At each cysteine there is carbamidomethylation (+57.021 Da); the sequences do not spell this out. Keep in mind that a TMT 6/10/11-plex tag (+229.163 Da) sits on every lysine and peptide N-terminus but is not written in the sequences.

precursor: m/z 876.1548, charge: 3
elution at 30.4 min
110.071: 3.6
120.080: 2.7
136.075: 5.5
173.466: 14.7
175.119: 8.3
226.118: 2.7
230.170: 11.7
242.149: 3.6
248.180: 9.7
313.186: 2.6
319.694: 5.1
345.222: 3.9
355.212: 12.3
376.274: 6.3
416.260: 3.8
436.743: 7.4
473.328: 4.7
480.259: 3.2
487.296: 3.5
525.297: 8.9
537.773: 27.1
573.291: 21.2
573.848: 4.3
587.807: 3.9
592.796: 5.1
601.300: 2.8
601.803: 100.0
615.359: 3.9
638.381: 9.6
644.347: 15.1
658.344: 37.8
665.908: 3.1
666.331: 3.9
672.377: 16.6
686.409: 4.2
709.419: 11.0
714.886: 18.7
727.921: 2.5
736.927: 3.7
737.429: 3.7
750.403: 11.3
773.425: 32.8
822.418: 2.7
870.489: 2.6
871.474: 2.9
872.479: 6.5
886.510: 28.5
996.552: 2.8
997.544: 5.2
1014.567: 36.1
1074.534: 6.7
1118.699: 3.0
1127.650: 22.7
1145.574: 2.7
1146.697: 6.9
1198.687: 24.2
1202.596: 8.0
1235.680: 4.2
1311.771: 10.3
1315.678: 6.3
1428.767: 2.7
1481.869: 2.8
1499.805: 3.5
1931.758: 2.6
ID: ASHLAYSDAGLLAIQITGQAAAVR
Reliability: confident
Calculated monoisotopic mass: 2625.4441 Da
Source protein: Cytochrome b-c1 complex subunit 2, mitochondrial (CTHT_0007240, G0RYM7)
Location: 323-346
Taxon: Chaetomium thermophilum
Annotated peaks:
* 110.071 = imm H
* 136.075 = imm Y
* 175.119 = y1
* 230.170 = intact tag
* 242.149 = IQ internal
* 313.186 = AIQ internal
* 319.694 = b4 2+
* 345.222 = y3
* 355.212 = b5 2+
* 416.260 = y4
* 436.743 = b6 2+
* 480.259 = b7 2+
* 487.296 = y5
* 525.297 = b3
* 537.773 = b8 2+
* 573.291 = b9 2+
* 592.796 = b10-H2O 2+
* 601.803 = b10 2+
* 615.359 = y6
* 638.381 = b4
* 658.344 = b11 2+
* 672.377 = y7
* 709.419 = b5
* 714.886 = b12 2+
* 750.403 = b13 2+
* 773.425 = y8
* 872.479 = b6
* 886.510 = y9
* 996.552 = y10-H2O
* 997.544 = y10-NH3
* 1014.567 = y10
* 1074.534 = b8
* 1127.650 = y11
* 1145.574 = b9
* 1198.687 = y12
* 1202.596 = b10
* 1311.771 = y13
* 1315.678 = b11
* 1428.767 = b12
* 1481.869 = y15
* 1499.805 = b13

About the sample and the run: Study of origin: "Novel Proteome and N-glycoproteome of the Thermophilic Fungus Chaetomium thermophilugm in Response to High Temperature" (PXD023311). Organism: Thermochaetoides thermophila. Conditions of this sample: strain: CGMCC 3.17990; material: mycelium; medium: CCM medium; time: 3 days growth; temperature: 30, 50 and 55 °C mixed in one TMT set; fraction: 16. Enzymatic digestion was performed using trypsin. How were the spectra acquired? On Q Exactive Plus, using HCD.